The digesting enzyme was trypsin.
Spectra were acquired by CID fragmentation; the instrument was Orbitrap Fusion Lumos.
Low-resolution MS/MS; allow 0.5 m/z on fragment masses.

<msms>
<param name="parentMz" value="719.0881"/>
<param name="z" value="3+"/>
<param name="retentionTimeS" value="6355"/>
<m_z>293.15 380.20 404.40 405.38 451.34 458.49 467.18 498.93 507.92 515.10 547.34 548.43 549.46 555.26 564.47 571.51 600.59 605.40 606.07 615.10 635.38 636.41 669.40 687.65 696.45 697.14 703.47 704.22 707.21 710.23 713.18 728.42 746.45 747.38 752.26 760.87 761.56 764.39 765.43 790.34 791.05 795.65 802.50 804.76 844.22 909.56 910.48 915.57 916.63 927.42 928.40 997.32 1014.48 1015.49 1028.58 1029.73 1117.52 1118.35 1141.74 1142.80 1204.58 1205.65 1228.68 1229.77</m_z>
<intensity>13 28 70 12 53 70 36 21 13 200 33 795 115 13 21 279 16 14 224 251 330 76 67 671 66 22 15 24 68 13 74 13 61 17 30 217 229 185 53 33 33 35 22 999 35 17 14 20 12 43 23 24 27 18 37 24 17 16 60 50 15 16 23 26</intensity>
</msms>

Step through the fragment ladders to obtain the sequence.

The precursor ion at m/z 719.0881 carries charge 3+, so its neutral mass is 2154.242 Da.

y ions, from the C-terminus, starting at water plus a proton (19.018):
y1 451.34: +432.32 = K(+304.21)
y2 548.43: +97.09 = P
y3 635.38: +86.95 = S
y4 764.39: +129.01 = E
y5 927.42: +163.03 = Y
y6 1014.48: +87.06 = S
Subtracting the last y ion from MH+: 1140.77 = a gap, not read here

Reading from the N-terminal end, the b series starts at a proton (1.007):
b1 404.40: +403.39 = V with the terminal +304.21
b? 802.50: +398.10 = a gap, not read here
b? 915.57: +113.07 = L/I
b? 1028.58: +113.01 = L/I
b? 1141.74: +113.16 = L/I
b? 1228.68: +86.94 = S

So far the sequence reads [+304.2071]-V<gap 398.10>LLLSYESPK[+304.2071], with masses in place of the unread parts. Any L could be I.

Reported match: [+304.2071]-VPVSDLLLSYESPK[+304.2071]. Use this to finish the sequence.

- PVSD: calculated 398.180, observed 398.10
Its calculated mass is 2154.243 Da, and the precursor gives 2154.242.

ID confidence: 99%
Fragment annotation:
- b1, 404.40
- b1 M+1, 405.38
- y1, 451.34
- b7²⁺, 515.10
- y2, 548.43
- y2 M+1, 549.46
- y7²⁺, 564.47
- b8²⁺, 571.51
- b9-H2O²⁺, 606.07
- b9²⁺, 615.10
- y3, 635.38
- y3 M+1, 636.41
- b4-H2O, 669.40
- b4 or b10-H2O²⁺, 687.65
- b10²⁺, 696.45
- y4-H2O, 746.45
- y4-H2O M+1, 747.38
- b11²⁺, 760.87
- y4, 764.39
- y4 M+1, 765.43
- b12-H2O²⁺, 795.65
- b5, 802.50
- b12²⁺, 804.76
- b6, 915.57
- b6 M+1, 916.63
- y5, 927.42
- y5 M+1, 928.40
- y6, 1014.48
- y6 M+1, 1015.49
- b7, 1028.58
- b7 M+1, 1029.73
- b8, 1141.74
- b8 M+1, 1142.80
- b9, 1228.68